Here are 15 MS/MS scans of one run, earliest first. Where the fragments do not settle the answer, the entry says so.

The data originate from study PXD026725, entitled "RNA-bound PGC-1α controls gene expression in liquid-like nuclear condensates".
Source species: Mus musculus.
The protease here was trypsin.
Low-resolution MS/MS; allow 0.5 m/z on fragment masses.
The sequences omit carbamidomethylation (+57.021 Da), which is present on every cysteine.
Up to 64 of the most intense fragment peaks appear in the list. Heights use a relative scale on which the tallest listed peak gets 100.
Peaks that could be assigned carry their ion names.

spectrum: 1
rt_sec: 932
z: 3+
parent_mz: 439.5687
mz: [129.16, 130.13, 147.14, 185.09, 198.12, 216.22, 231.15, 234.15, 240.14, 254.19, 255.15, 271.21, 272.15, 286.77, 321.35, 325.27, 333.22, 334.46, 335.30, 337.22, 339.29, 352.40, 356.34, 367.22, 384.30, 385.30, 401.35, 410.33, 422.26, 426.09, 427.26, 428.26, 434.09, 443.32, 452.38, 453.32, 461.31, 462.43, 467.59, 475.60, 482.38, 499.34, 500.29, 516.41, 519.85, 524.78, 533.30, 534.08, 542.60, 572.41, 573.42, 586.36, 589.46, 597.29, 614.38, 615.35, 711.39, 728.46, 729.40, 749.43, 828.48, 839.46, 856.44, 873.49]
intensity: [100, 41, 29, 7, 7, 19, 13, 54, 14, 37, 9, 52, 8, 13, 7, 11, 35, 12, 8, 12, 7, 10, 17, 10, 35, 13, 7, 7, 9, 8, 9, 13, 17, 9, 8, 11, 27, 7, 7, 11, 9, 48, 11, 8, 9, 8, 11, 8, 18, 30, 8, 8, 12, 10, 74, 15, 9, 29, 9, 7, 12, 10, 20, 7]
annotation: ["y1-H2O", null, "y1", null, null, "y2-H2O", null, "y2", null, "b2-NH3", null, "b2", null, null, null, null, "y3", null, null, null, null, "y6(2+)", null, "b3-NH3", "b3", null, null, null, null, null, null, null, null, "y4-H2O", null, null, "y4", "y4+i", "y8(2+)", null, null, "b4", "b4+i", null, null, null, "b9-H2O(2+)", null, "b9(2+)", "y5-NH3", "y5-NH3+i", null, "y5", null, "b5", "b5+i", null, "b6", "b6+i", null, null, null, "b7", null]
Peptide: NRIN(+0.98)DNQKVSK
Estimated probability: 0.50
Could also be: N(+0.98)RINDNQKVSK, probability 0.45
The peaks do not settle the modification site.
Protein's organism: Mus musculus

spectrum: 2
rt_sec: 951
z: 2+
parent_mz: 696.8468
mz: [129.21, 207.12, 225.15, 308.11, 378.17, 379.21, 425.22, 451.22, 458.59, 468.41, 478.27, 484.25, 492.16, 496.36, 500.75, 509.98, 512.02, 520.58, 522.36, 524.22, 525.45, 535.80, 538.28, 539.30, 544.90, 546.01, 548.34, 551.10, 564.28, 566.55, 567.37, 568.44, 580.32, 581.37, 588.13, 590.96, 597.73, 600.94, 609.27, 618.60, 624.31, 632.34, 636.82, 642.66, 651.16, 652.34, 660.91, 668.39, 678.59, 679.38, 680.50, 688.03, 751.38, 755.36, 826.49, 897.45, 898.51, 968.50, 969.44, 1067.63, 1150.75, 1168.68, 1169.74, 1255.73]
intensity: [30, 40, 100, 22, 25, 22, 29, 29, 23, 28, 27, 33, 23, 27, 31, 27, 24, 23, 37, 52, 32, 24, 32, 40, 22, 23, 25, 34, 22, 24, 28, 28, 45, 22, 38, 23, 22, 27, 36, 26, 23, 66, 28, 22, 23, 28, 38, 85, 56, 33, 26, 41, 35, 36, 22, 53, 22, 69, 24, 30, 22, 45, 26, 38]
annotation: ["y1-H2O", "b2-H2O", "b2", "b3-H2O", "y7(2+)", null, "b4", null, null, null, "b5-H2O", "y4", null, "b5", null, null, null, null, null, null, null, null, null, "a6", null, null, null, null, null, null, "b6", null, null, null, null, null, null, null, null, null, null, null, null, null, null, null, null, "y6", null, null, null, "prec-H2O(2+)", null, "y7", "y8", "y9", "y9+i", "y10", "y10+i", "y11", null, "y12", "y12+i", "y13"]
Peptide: HSTVAAASPSHEAK
Estimated probability: 0.99
Calculated mass: 1391.6793 Da; Intensity explained: 42%

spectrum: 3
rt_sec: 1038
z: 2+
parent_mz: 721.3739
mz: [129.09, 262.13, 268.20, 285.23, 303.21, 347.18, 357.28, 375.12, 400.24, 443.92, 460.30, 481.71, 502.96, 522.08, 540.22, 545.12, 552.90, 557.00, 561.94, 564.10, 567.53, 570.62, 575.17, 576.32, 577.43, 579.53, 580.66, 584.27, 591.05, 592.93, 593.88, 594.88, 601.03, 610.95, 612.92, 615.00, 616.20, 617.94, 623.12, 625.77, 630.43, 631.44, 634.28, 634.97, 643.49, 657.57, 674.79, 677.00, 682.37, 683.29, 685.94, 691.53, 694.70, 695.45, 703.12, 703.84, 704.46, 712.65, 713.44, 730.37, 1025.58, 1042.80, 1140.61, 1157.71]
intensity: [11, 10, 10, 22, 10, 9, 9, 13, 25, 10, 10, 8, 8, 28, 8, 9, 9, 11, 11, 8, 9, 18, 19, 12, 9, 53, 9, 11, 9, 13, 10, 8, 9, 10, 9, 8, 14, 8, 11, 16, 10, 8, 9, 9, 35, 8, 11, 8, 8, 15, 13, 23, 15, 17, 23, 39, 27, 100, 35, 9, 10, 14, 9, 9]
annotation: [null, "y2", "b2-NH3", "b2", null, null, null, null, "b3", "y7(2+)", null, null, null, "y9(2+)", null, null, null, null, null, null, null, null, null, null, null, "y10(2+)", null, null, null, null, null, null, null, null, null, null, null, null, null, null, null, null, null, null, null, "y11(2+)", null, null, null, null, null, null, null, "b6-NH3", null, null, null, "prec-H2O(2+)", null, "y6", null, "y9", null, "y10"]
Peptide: QRN(+0.98)GVRPSHFSR
Estimated probability: 0.99
Calculated mass: 1440.7334 Da; Intensity explained: 32%; Protein's organism: Mus musculus

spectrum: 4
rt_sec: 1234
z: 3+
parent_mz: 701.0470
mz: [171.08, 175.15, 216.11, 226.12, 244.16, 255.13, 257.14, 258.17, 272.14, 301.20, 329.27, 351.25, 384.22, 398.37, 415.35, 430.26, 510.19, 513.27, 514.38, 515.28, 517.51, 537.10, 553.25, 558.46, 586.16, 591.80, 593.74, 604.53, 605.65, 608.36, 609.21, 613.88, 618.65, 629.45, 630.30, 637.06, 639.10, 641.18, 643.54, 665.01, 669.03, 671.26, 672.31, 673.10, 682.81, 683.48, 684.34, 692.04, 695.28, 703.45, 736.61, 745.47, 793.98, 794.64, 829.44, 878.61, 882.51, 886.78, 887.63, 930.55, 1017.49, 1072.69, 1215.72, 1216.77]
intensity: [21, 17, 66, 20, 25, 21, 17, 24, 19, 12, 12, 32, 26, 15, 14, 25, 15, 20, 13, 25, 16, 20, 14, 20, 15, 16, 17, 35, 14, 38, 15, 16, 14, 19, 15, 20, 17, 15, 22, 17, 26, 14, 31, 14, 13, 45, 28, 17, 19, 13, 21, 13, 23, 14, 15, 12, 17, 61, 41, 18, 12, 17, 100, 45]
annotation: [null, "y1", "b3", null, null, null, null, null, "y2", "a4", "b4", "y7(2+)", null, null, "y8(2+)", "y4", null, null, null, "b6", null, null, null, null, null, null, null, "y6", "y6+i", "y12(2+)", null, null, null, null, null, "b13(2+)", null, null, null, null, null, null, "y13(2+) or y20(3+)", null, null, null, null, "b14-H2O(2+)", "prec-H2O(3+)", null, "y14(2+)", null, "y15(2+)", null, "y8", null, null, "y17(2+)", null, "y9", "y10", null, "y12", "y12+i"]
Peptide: SGALSVDKKPTSTKPSSSAPR
Estimated probability: 0.99
Calculated mass: 2100.1175 Da; Intensity explained: 48%; Protein's organism: Mus musculus

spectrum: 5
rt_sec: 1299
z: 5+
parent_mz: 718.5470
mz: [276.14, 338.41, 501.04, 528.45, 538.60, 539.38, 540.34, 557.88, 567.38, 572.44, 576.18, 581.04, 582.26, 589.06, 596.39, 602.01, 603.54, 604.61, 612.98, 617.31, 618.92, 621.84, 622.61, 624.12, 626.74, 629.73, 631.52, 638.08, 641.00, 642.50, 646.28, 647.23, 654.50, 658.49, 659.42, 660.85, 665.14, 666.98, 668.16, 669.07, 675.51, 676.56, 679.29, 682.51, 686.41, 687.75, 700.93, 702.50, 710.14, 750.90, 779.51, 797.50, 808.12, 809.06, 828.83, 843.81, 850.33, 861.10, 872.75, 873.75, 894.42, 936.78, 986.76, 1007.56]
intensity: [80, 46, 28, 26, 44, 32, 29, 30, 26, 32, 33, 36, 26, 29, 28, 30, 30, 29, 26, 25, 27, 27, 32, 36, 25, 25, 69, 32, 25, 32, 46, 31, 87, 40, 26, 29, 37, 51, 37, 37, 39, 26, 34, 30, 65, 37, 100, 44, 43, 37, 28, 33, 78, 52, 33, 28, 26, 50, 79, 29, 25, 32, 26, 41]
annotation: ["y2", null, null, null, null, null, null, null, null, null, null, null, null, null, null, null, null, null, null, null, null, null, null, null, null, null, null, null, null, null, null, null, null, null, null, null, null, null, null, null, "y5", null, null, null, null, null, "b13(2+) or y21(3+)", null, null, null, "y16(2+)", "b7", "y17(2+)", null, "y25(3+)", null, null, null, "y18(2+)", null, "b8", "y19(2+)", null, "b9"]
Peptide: SEGHEEKPLPPAQSQTQEGGPAAGKASGADQRDTR selected as M+1
Estimated probability: 0.98
Calculated mass: 3586.6996 Da; Intensity explained: 23%; Protein's organism: Mus musculus

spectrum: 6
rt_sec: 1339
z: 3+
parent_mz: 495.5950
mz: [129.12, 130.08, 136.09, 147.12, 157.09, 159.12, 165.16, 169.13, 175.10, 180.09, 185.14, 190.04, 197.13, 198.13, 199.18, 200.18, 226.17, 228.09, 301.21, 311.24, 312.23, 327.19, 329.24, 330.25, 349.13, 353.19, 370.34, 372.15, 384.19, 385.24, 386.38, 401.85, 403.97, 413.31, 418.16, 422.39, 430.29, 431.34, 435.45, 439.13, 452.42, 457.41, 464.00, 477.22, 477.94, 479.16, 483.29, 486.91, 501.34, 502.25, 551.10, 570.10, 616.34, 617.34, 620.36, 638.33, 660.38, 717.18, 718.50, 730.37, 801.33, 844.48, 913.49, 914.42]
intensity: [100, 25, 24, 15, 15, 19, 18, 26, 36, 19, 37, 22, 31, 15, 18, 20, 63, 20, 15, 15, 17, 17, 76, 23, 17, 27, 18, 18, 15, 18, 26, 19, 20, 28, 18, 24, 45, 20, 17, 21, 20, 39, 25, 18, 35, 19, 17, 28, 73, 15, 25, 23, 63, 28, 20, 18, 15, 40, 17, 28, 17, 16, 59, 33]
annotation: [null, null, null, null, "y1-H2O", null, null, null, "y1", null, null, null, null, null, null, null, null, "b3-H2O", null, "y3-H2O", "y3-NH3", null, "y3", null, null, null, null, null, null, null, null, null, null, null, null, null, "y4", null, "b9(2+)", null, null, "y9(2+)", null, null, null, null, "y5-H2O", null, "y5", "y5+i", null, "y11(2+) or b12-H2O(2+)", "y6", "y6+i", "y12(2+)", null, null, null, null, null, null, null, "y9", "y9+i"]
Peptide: SGTTPKPVTN(+0.98)ATPGR
Estimated probability: 0.99
Calculated mass: 1483.7631 Da; Intensity explained: 35%

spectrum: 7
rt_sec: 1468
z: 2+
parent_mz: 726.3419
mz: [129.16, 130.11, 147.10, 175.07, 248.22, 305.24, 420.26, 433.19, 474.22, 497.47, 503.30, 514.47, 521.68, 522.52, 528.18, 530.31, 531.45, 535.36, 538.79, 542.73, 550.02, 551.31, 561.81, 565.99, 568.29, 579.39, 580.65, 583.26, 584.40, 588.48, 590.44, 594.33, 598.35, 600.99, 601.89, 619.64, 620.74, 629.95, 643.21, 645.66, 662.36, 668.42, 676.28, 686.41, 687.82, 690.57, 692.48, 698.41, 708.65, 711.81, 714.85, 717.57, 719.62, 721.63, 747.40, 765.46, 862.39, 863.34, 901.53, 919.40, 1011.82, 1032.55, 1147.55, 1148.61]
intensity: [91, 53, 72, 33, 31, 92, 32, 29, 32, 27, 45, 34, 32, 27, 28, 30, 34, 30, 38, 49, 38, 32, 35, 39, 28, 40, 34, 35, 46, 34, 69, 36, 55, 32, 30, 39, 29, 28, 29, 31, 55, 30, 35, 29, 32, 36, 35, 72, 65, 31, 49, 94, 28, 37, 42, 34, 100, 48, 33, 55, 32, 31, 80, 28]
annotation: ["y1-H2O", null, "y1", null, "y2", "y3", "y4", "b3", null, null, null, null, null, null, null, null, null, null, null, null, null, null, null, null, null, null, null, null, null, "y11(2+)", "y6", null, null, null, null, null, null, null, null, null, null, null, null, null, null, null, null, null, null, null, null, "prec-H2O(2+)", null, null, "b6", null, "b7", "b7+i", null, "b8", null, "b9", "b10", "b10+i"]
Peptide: EFRGQEN(+0.98)GLDGTK
Estimated probability: 0.98
Calculated mass: 1450.6688 Da; Intensity explained: 35%

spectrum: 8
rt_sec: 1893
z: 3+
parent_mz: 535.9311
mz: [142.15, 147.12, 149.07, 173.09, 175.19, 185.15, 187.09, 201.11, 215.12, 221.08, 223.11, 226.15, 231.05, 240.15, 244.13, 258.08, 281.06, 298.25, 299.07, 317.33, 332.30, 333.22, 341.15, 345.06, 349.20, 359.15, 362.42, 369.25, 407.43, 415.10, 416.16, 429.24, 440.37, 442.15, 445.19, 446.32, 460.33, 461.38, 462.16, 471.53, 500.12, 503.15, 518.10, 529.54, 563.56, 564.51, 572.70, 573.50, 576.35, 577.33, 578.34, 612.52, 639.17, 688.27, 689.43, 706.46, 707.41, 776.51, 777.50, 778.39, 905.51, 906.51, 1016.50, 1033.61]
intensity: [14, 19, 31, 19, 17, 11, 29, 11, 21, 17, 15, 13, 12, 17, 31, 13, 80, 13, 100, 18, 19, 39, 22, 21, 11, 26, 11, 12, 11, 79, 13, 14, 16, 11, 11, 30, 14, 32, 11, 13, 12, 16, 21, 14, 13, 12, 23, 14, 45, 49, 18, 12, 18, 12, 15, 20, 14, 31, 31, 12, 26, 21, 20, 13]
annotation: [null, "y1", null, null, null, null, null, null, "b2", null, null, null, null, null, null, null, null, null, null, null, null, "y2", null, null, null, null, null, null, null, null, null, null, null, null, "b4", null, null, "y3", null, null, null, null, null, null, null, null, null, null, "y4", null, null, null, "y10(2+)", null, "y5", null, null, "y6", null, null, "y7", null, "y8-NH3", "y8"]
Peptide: ITDDQQESLN(+0.98)KWK
Estimated probability: 0.98
Calculated mass: 1604.7682 Da; Intensity explained: 21%; Protein's organism: Mus musculus

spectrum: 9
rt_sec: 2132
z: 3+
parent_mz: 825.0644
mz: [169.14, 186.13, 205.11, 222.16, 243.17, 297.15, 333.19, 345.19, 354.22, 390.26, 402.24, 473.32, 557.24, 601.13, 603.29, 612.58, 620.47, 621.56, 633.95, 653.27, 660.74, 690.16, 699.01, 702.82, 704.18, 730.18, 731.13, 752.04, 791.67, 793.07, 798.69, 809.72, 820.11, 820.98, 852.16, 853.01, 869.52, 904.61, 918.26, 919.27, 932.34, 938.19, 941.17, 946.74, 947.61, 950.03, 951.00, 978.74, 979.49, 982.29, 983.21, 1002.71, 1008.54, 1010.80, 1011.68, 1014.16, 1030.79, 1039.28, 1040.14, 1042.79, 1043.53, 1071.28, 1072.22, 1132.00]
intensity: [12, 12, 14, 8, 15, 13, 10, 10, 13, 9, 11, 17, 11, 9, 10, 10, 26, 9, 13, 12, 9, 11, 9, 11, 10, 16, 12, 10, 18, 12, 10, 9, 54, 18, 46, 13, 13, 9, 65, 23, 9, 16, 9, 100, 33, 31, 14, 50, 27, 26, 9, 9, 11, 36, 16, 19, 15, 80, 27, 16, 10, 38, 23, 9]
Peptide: none found

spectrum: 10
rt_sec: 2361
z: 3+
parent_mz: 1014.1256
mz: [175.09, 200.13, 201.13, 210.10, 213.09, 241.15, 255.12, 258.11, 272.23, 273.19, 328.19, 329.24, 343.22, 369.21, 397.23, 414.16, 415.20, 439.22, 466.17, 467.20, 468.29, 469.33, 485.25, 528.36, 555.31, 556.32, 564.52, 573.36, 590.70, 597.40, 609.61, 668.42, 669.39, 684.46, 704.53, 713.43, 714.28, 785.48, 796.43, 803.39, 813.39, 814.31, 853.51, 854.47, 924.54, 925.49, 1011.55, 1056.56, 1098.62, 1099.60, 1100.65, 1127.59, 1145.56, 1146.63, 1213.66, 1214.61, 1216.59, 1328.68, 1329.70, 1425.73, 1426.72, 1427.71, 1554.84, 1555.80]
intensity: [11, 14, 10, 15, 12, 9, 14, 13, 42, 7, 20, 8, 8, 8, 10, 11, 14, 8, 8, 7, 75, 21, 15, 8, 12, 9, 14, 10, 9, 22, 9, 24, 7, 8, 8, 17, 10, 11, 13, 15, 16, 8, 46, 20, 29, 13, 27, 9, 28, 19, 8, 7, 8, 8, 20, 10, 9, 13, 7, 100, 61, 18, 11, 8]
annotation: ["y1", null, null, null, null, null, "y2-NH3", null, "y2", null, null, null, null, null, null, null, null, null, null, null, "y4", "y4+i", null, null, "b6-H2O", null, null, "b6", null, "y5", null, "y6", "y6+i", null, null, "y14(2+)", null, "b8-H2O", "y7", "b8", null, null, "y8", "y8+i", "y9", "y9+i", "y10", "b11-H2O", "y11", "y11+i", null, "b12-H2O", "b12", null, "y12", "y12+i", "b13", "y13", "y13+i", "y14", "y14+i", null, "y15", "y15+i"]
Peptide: AEN(+0.98)GLSTEPSSAAAAQEPDDSSAGQAEPVPR
Estimated probability: 0.40

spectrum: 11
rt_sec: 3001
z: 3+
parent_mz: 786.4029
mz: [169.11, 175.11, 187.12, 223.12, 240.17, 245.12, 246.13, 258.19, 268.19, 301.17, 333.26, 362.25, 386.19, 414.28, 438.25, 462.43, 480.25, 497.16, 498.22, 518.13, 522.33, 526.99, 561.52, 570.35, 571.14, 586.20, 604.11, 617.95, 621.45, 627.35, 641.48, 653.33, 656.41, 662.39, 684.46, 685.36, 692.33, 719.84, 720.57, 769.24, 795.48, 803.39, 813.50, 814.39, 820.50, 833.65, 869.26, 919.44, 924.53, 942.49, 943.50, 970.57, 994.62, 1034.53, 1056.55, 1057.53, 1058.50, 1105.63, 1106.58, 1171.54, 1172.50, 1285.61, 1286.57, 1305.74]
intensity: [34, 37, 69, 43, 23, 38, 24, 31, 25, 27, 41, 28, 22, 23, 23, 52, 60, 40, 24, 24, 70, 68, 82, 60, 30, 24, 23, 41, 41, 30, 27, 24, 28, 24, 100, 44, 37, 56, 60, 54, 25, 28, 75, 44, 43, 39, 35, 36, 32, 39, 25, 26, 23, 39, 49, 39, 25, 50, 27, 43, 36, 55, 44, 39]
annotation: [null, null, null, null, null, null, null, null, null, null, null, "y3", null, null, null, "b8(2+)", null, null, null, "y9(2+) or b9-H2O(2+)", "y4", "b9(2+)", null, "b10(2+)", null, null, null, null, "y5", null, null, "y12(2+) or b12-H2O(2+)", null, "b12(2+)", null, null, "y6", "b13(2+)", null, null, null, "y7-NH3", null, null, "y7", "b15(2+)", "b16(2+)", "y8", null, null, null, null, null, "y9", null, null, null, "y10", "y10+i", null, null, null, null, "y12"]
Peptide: KPVNTFVHESLADVQAVCSQK
Estimated probability: 0.99
Calculated mass: 2356.1845 Da; Intensity explained: 32%; Protein's organism: Bos taurus

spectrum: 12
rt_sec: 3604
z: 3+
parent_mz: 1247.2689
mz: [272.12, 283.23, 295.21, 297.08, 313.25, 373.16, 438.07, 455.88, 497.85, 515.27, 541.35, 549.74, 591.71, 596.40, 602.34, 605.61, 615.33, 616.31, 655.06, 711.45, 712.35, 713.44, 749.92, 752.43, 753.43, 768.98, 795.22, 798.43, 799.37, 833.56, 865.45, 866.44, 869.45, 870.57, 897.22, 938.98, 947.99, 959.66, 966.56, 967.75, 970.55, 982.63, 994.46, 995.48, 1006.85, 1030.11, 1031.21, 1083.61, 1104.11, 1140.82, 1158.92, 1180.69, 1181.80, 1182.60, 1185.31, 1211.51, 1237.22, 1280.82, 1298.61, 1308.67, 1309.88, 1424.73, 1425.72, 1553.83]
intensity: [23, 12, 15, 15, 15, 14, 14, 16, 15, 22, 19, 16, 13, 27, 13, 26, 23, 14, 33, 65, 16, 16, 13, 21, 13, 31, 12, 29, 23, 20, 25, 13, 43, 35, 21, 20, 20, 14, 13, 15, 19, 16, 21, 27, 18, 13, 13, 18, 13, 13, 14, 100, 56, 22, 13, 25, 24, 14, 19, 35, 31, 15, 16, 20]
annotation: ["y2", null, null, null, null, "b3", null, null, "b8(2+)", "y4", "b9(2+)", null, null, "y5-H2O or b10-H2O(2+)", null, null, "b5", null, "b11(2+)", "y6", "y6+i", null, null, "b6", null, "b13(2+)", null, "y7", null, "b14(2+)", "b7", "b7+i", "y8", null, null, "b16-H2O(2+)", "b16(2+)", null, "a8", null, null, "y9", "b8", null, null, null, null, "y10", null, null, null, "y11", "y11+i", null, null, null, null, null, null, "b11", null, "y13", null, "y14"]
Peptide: TDRLEHLESQVLDEQTYQEDEPTIASPVGWPR selected as M+1
Estimated probability: 0.98
Calculated mass: 3737.7809 Da; Intensity explained: 55%; Protein's organism: Mus musculus

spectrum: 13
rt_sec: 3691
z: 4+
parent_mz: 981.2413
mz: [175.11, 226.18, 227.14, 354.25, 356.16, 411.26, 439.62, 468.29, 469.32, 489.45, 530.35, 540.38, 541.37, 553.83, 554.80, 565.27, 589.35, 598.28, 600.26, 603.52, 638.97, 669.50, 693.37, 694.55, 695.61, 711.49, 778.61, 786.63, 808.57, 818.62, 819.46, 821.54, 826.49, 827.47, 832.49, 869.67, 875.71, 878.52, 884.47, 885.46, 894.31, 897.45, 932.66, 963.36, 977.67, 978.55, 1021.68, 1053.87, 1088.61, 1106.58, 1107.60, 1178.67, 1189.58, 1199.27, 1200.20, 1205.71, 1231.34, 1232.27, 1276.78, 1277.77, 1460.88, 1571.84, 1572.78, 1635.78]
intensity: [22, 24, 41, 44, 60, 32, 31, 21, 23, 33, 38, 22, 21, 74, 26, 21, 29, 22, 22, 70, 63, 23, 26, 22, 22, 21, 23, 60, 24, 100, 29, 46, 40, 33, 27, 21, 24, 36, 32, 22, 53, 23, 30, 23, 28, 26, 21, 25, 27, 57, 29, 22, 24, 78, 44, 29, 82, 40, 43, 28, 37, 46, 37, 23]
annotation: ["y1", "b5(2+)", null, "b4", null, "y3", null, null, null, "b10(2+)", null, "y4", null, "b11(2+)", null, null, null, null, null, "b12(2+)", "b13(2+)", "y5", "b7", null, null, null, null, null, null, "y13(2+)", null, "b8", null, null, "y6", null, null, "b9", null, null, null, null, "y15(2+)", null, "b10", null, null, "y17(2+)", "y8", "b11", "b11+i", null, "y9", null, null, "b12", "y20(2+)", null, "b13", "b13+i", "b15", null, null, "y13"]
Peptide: KGPAPELQGVEVALAPEELELDPMAM(+15.99)TQKYEEHVR selected as M+1
Estimated probability: 0.50
Could also be: KGPAPELQGVEVALAPEELELDPM(+15.99)AMTQKYEEHVR selected as M+1, probability 0.45
The peaks do not settle the modification site.
Protein's organism: Mus musculus

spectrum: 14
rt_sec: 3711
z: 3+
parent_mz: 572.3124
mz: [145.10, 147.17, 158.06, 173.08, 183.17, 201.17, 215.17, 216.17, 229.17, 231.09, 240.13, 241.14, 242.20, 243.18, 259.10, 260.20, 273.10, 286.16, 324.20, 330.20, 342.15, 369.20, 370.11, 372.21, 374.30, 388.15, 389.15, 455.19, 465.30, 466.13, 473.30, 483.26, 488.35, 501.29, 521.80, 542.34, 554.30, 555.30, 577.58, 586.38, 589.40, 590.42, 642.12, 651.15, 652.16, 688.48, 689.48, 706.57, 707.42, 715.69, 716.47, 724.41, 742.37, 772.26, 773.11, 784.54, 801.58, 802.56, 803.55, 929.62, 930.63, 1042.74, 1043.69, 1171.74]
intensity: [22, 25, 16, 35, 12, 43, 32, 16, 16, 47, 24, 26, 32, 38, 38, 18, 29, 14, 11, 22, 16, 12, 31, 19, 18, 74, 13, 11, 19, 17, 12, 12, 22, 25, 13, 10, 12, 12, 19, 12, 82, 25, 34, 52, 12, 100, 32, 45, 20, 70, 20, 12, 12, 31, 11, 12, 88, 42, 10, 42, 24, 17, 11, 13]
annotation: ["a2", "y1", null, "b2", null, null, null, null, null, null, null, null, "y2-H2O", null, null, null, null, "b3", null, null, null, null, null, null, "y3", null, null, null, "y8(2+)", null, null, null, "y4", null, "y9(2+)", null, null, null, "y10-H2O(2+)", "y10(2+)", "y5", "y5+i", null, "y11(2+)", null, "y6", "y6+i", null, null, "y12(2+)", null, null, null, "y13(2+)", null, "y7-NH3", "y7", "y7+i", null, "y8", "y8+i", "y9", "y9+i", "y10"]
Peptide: GDLEEELKIVTNNLK
Estimated probability: 0.99
Calculated mass: 1713.9149 Da; Intensity explained: 51%; Protein's organism: Mus musculus

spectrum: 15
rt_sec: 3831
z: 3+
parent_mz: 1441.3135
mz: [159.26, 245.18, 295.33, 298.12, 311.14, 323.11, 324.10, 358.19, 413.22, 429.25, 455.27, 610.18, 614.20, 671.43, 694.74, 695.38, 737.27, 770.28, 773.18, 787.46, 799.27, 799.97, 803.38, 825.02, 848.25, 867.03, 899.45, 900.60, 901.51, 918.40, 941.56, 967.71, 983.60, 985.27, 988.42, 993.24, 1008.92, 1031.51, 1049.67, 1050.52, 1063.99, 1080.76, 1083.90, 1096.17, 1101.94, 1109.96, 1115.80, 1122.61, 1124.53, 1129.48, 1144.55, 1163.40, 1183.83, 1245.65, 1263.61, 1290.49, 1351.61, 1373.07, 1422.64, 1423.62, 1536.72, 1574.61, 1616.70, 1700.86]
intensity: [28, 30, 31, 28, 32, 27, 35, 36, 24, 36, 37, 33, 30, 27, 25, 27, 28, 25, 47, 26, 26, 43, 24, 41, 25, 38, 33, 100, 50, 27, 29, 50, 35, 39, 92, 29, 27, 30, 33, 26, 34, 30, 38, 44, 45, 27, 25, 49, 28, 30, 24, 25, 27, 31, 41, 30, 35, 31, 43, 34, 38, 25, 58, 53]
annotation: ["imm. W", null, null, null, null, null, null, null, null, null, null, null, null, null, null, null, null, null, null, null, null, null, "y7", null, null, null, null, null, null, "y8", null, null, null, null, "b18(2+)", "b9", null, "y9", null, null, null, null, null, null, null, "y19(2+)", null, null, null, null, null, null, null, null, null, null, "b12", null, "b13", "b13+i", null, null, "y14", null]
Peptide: ADPDHQESLQTEAIPDPMEGEQTWPTEEELDEADDLLK
Estimated probability: 0.90
Calculated mass: 4320.9016 Da; Intensity explained: 19%; Protein's organism: Mus musculus